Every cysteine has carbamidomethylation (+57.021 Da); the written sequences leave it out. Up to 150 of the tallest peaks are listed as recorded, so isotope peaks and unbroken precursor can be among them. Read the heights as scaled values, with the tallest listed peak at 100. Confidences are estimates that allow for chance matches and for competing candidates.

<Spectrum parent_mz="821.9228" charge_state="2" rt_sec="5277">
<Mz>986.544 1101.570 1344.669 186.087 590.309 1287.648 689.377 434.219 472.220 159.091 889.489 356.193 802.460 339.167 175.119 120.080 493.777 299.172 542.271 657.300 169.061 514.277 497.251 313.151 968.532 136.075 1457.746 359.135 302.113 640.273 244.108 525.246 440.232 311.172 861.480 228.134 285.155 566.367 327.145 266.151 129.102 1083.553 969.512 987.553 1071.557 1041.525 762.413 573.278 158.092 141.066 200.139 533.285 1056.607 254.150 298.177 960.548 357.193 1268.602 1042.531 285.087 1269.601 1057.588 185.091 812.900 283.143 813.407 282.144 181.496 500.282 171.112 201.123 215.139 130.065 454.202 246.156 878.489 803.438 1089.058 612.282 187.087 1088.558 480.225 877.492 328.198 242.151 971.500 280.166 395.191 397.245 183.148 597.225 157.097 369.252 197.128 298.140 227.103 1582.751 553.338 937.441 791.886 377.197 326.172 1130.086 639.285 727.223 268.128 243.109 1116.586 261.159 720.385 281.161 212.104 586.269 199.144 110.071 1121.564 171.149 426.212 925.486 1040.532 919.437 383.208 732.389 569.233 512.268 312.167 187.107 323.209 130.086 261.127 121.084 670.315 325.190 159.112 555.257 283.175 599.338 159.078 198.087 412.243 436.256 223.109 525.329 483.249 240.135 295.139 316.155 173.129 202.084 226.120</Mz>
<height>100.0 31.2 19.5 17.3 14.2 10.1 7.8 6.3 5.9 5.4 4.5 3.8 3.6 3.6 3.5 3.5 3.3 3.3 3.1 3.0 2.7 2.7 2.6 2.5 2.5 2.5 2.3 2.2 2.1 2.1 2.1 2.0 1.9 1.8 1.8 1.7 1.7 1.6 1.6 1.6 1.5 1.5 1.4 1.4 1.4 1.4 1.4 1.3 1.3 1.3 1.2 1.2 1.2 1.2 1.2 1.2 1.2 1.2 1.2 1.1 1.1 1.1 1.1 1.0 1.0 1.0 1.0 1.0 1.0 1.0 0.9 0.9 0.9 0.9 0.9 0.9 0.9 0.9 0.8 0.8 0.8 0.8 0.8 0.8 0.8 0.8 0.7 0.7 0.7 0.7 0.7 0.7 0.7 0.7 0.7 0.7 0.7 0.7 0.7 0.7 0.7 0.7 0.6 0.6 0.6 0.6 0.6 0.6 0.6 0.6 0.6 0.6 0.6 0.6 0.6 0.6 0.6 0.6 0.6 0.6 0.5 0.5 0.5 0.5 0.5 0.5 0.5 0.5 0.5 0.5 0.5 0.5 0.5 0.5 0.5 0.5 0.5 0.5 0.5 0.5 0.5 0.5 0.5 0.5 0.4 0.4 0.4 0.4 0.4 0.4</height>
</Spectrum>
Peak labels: 129.10 int. VG-CO; 157.10 int. VG; 158.09 a2; 159.09 imm W; 169.06 b2-NH3; 171.11 int. LG; 173.13 int. SL-CO; 175.12 y1; 185.09 int. PS; 186.09 b2; 200.14 int. NL-CO; 201.12 int. SL; 228.13 int. NL; 244.11 int. GW; 246.16 y2; 280.17 int. PSL-H2O; 281.16 b3-H2O; 282.14 b3-NH3; 285.16 int. NLG; 298.18 int. PSL; 299.17 b3; 302.11 int. WD; 328.20 a4; 339.17 b4-NH3; 356.19 b4; 357.19 int. LGW; 359.14 int. GWD; 369.25 int. LVGV; 377.20 y3; 397.25 int. PSLV; 434.22 y4; 472.22 int. LGWD; 493.78 y10 2+; 514.28 a5; 525.25 b5-NH3; 533.29 y5; 542.27 b5; 573.28 y6-NH3; 590.31 y6; 639.29 b6-H2O; 640.27 b6-NH3; 657.30 b6; 689.38 y7; 720.39 y14-H2O 2+; 802.46 y8; 889.49 y9; 937.44 b9-NH3; 968.53 y10-H2O; 969.51 y10-NH3; 986.54 y10; 987.55 y10 13C; 1083.55 y11-H2O; 1101.57 y11; 1287.65 y12; 1344.67 y13; 1457.75 y14
ID: ANLGWDPSLVGVGMAR (high, 99%)
Monoisotopic mass: 1641.8297 Da | Matched intensity: 78% | Bonds covered: 14 of 15 | Protein: Transmembrane protein (TGME49_233220, S8F2E2) | Protein positions: 948-963 | Protein's organism: Toxoplasma gondii

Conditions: Sample from Toxoplasma gondii ME49. Sample details: strain: ME49; extract: in-gel tryptic digest. Enzyme: trypsin. Instrument = Orbitrap Eclipse.